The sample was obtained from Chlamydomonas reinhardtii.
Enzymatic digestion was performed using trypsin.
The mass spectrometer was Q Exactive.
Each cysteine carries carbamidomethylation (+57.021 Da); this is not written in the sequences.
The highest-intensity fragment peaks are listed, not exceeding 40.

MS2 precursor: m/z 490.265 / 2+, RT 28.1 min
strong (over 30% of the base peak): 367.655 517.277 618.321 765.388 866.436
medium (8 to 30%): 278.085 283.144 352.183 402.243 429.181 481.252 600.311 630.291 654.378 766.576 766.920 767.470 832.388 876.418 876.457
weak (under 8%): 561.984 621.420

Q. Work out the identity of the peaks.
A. 402.243 -> y4, 517.277 -> y5, 618.321 -> y6, 765.388 -> y7, 866.436 -> y8, 600.311 -> y6-H2O

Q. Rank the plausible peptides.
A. {"LTFTDGAVR": "99%"}

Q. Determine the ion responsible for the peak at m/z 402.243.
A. m/z 402.243: y4, the last 4 residues (GAVR), charge 1+.